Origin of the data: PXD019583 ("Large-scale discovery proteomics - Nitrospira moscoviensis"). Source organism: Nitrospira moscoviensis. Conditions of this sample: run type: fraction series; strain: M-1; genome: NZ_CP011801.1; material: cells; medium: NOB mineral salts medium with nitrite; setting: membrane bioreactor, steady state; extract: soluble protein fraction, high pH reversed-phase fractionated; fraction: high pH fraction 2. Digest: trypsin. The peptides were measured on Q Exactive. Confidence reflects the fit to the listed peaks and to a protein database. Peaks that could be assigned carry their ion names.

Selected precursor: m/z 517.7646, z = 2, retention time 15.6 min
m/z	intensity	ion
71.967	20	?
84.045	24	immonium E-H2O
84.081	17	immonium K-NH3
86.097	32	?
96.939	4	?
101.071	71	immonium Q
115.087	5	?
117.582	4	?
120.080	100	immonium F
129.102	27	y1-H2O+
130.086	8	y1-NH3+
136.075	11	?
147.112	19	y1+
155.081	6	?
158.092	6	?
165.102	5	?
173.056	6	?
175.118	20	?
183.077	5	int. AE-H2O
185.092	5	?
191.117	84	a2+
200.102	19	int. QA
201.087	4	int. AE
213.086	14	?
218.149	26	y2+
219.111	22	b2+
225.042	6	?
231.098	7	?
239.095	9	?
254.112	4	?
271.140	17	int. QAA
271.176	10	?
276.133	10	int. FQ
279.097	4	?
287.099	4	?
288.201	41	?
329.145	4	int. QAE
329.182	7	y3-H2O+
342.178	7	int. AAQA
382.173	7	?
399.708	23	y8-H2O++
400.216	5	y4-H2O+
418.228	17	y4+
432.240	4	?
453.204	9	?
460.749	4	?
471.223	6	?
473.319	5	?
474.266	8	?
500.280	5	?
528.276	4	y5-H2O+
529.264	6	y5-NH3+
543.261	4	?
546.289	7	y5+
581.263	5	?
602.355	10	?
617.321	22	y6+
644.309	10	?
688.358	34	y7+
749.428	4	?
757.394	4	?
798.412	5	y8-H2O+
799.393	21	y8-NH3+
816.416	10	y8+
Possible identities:
1) AFQAAQAEAK, probability 99%
Modified residues: none; Calculated monoisotopic mass: 1033.5193 Da; Precursor mass error: -4.5 ppm; Cleavages seen: 7 of 9; Source protein: Biotin carboxylase (accC, A0A0K2GCB2); Protein positions: 180-189; Species: Nitrospira moscoviensis; Residues the ladder does not order: A1-F2, A7-E8